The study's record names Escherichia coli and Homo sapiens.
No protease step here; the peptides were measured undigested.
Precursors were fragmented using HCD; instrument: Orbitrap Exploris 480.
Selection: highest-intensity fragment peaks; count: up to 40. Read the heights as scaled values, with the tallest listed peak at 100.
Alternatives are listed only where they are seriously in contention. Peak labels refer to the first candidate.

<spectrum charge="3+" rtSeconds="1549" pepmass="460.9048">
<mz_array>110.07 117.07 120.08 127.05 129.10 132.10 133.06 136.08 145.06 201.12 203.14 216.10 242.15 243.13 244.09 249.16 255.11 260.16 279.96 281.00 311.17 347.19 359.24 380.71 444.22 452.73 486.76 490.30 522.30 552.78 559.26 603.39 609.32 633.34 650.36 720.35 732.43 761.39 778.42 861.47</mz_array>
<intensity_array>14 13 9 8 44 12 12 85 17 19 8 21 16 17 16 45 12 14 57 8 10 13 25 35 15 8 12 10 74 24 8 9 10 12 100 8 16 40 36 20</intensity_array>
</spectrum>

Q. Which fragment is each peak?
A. y1-H2O at 129.10, Y immonium at 136.08, a2 at 249.16, y8-NH3^2 at 486.76, y4 at 490.30, y9^2 at 552.78, y5 at 603.39, y10^2 at 609.32, y6 at 732.43, y7 at 861.47

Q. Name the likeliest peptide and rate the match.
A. YIDQEELNKTK
How sure: near certain
Probably mixed in: GSQQYRAL/2 at m/z 461.74, with y1 at 132.10, b2 at 145.06, y2 at 203.14, y3 at 359.24, y4 at 522.30, y5 at 650.36, b6 at 720.35, y6 at 778.42